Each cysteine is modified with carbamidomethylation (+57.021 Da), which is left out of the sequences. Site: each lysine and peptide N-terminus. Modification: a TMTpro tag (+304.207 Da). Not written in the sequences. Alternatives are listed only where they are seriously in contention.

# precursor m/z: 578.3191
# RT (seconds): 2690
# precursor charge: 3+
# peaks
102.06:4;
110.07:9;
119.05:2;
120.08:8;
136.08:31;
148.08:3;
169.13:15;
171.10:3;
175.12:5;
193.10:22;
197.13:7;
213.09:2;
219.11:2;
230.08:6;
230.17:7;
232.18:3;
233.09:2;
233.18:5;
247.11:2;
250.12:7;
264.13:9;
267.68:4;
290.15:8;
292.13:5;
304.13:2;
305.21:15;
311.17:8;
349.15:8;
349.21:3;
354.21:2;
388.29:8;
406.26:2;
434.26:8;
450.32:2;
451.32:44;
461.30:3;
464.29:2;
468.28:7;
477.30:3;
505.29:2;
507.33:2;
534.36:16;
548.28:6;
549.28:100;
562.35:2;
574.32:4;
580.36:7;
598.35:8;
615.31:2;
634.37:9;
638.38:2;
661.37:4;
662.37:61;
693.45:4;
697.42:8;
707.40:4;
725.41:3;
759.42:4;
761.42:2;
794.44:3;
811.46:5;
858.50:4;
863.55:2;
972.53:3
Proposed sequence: EDIPVNYM(ox)K
Assignment confidence: 99%
Modifications: oxidation on M8
Elemental formula: C65[13C]14H127N13[15N]4O23S
Theoretical neutral mass: 1731.9363 Da
Mass error: -0.5 ppm
Intensity explained: 64%
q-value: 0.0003
Source protein: Beta-hexosaminidase subunit alpha (HEXA, P06865)
Position in protein: 394-402
Measured neutral mass: 1731.935 Da
Order not fixed by the main ion series: none
Peak assignments: b(2) at 549.28, b(3) at 662.37, y(1) at 451.32, Imm-Y at 136.08, y(2)-CH4SO at 534.36, internal-PV-CO at 169.13, intact tag at 305.21, a(3) at 634.37, y(2) at 598.35, b(1) at 434.26, internal-PVN at 311.17, y(3)-CH4SO at 697.42, internal-PV at 197.13, y(4)-CH4SO at 811.46, b(4) at 759.42, Imm-E at 102.06, b(5) at 858.50, b(6) at 972.53, y(3) at 761.42, a(1) at 406.26

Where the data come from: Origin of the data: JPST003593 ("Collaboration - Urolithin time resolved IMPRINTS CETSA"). The sample analysed here came from Homo sapiens. Experimental condition: strain: HEK293; material: cells; fraction: 8. The proteins were cleaved with trypsin. Peptides were fragmented with HCD and the spectra were recorded on Q Exactive.